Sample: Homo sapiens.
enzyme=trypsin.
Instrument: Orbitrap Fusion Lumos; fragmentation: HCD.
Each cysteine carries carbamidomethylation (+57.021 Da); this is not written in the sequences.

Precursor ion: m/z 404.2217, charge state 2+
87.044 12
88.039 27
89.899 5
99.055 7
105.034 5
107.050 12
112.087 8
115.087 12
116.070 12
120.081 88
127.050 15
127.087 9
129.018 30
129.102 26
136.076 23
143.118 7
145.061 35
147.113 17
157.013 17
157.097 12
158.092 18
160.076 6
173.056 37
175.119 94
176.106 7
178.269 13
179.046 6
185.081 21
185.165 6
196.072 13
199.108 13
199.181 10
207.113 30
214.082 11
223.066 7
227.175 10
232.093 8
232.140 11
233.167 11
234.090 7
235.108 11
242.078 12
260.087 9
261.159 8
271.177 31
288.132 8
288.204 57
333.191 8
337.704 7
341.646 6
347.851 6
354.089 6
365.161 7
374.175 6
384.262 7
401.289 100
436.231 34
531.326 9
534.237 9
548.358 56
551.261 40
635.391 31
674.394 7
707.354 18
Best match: DGSFLIR [0.99]
Chemical formula: C36H58N10O11
Intensity explained: 60%
Cleavages seen: 5 of 6
Protein's organism: Homo sapiens
Observed mass: 806.429 Da
Order taken from the database: D1-G2
Identified fragments: 175.119 = y1 | 288.204 = y2 | 401.289 = y3 | 548.358 = y4 | 635.391 = y5 | 173.056 = b2 | 260.087 = b3 | 158.092 = y1-17 | 271.177 = y2-17 | 384.262 = y3-17 | 531.326 = y4-17 | 674.394 = y6-18 | 337.704 = y6-18^2+ | 242.078 = b3-18 | 88.039 = a1 | 145.061 = a2 | 232.093 = a3 | 199.181 = internal-LI-28 | 207.113 = internal-SF-28 | 227.175 = internal-LI | 233.167 = internal-FL-28 | 235.108 = internal-SF | 261.159 = internal-FL | 112.087 = imm R-17 | 120.081 = imm F